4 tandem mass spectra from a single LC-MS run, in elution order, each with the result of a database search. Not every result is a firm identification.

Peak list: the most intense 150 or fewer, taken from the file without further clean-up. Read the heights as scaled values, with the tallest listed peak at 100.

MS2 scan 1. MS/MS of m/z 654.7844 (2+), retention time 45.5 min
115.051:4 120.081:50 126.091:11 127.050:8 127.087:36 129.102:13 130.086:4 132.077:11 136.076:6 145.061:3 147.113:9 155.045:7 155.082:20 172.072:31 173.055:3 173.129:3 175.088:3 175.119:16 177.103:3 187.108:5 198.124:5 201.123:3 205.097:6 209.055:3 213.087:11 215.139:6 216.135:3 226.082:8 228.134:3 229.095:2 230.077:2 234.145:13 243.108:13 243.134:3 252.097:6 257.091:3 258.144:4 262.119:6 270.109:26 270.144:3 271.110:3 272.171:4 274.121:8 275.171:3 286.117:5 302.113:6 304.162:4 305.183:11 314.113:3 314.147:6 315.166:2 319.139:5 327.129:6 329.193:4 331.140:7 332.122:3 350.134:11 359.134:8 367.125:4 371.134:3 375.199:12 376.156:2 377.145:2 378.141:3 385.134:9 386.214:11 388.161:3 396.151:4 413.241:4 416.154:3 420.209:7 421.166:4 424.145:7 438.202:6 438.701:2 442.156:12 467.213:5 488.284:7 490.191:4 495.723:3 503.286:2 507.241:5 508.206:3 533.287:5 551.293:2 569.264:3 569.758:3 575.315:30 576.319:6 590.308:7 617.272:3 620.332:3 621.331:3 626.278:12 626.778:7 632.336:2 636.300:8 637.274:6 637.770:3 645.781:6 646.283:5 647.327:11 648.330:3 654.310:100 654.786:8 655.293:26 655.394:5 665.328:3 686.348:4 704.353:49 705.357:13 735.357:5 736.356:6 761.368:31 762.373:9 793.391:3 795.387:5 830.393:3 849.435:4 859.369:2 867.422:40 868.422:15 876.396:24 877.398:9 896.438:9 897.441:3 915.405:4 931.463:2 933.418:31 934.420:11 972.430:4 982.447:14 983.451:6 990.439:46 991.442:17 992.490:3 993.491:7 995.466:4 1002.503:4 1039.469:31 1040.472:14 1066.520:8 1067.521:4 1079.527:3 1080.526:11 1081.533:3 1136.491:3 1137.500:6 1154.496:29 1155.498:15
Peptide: unassigned

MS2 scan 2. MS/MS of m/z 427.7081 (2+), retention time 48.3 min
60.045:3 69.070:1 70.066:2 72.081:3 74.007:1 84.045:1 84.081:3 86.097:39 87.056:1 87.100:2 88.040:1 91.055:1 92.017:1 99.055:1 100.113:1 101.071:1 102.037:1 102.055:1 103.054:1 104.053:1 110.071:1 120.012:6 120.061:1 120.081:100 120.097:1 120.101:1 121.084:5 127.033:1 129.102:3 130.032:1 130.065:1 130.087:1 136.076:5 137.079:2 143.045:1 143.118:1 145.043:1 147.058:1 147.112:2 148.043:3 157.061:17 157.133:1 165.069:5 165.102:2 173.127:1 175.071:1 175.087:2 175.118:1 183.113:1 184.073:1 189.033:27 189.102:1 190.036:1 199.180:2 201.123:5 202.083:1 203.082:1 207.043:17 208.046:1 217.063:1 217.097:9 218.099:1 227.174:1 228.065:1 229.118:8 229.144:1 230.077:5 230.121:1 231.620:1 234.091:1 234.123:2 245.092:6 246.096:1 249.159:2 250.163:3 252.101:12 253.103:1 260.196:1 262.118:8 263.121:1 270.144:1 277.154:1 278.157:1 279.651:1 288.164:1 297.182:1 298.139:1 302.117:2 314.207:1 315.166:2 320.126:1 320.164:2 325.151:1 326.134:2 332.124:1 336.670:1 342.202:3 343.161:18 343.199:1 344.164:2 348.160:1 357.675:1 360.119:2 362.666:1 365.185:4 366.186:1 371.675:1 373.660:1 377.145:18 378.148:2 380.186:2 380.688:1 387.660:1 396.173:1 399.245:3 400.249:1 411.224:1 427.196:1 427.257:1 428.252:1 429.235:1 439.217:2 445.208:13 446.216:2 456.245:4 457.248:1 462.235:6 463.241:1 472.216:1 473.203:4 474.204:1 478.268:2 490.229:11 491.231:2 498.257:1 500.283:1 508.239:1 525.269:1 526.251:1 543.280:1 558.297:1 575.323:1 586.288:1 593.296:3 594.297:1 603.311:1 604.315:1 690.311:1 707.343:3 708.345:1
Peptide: unidentified

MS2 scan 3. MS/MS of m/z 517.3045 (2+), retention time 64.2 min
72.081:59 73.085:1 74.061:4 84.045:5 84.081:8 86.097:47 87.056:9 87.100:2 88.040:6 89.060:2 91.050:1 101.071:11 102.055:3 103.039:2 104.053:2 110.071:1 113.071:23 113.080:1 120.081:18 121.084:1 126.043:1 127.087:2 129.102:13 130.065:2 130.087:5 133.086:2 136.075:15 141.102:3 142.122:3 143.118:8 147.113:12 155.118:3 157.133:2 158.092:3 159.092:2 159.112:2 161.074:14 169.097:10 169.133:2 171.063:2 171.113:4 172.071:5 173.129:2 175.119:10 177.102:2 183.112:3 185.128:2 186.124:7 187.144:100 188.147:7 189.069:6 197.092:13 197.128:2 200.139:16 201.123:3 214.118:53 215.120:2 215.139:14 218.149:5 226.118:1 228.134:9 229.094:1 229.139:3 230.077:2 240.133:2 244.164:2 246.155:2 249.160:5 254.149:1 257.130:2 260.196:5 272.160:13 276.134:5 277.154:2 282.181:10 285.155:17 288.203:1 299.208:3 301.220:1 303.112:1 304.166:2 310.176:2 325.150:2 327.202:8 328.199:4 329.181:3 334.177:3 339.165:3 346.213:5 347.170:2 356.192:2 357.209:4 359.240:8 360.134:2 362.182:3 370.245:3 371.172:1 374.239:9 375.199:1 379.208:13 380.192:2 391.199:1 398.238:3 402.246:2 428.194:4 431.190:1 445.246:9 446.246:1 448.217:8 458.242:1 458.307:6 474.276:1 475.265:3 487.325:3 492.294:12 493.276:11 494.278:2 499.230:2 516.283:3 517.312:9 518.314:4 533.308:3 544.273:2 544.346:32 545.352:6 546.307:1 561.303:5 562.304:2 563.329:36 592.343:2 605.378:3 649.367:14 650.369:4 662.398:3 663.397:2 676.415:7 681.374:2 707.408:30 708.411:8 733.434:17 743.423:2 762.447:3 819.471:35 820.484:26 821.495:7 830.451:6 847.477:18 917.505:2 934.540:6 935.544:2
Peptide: TIGLGVFQAK
Match confidence: 99%
Elemental formula: C48H80N12O13; Cleavages seen: 7 of 9; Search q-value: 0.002; From protein: Putative lipoprotein (PBR_1426, D8DVY9); Protein's organism: Segatella baroniae; Order taken from the database: T1-I2, F7-Q8
Assignments:
ion	m/z
y1	147.113
y2	218.149
y4	493.276
y5	592.343
y6	649.367
y7	762.447
y8	819.471
b2	215.139
b3	272.160
y1-H2O	129.102
y1-NH3	130.087
y2-H2O	200.139
y2-NH3	201.123
y3-H2O	328.199
y3-NH3	329.181
y4-H2O	475.265
b2-H2O	197.128
b3-H2O	254.149
a1	74.061
a2	187.144
a3	244.164
int GLG	228.134
int GVF	304.166
int GLGV	327.202
int FQA	347.170
int VFQ	375.199
immonium V	72.081
immonium Q-NH3	84.045
immonium K-NH3	84.081
immonium L/I	86.097
immonium Q	101.071
immonium F	120.081
immonium V M+1	73.085
immonium L/I M+1	87.100
immonium F M+1	121.084
a2 M+1	188.147
int GLG M+1	229.139
y4 M+1	494.278
y6 M+1	650.369
Probable second peptide in the scan: GMNGLALGFR [z=2] - y1 175.119, b2 189.069, b3 303.112, b4 360.134, y3 379.208, y4 492.294, y5 563.329, y6 676.415, y7 733.434, y8 847.477

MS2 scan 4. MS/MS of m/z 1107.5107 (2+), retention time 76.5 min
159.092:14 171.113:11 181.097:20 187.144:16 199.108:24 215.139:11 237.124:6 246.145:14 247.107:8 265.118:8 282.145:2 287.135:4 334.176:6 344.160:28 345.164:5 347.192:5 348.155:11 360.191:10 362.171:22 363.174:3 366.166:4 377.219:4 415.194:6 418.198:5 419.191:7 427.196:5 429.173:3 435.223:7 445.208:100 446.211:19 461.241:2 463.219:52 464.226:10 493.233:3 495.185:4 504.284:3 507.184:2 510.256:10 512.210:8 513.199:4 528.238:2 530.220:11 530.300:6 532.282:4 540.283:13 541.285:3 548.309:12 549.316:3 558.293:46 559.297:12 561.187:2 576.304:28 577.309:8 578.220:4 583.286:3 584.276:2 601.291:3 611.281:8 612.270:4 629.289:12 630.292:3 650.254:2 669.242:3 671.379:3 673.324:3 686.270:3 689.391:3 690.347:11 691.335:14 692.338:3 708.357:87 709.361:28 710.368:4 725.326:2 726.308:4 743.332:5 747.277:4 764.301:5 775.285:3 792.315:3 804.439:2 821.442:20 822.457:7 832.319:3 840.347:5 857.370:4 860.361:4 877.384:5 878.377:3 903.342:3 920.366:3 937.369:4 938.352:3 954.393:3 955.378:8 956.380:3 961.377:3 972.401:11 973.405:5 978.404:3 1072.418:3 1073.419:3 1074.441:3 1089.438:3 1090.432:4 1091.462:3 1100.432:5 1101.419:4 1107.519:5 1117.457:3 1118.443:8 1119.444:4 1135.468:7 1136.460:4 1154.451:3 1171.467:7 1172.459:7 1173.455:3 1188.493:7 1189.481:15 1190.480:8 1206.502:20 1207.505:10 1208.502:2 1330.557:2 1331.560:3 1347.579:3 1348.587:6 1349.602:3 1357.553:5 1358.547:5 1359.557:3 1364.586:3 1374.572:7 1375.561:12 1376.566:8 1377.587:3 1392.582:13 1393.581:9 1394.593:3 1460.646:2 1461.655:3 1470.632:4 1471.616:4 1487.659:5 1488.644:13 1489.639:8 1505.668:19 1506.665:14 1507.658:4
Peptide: not identified

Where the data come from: organism=Segatella baroniae B14. Prevotella bryantii B14 was grown anaerobically with or without monensin (ethanol vehicle control) and sampled over 72 h for label-free proteomics. The design compares monensin-treated and control cultures across time points, with triplicate cultures. Conditions of this sample: strain: B14; material: cells; medium: M2-B. The sample was digested using trypsin. Setup: Q Exactive HF, HCD.